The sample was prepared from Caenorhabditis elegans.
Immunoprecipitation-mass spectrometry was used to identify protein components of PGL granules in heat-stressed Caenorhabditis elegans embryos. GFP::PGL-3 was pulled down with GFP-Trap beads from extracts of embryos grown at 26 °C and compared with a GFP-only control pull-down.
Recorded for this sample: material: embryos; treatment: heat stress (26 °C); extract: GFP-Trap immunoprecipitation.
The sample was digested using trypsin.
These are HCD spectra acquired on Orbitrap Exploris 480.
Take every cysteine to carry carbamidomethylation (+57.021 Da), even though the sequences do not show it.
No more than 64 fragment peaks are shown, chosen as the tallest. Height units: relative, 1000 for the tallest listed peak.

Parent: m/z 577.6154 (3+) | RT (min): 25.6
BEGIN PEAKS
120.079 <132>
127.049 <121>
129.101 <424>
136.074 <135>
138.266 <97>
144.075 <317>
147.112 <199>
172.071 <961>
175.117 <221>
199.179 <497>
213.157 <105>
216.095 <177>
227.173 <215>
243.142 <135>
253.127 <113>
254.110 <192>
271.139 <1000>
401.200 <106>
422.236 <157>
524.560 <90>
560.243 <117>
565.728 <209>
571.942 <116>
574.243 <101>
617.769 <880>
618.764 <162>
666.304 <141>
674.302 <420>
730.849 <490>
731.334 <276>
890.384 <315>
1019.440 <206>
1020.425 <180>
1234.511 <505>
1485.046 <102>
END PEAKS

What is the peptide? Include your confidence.
NGVIISQESHDEFQK, probability 99%

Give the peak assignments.
147.11 is y1, 422.24 is y3, 666.30 is y5, 890.38 is y7, 1019.44 is y8, 574.24 is y9^2, 1234.51 is y10, 617.77 is y10^2, 674.30 is y11^2, 730.85 is y12^2, 172.07 is b2, 271.14 is b3, 129.10 is y1-H2O, 565.73 is y9-NH3^2, 253.13 is b3-H2O, 254.11 is b3-NH3, 144.08 is a2, 243.14 is a3, 571.94 is parent-NH3^3, 199.18 is internal-II-CO, 213.16 is internal-VI, 216.10 is internal-SQ, 227.17 is internal-II, 120.08 is imm F

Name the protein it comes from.
Kinesin-like protein (bmk-1, G5ECF4), residues 387 to 401.

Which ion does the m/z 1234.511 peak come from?
The ion observed at m/z 1234.511 is y10. It represents the last 10 residues (SQESHDEFQK), charge 1+.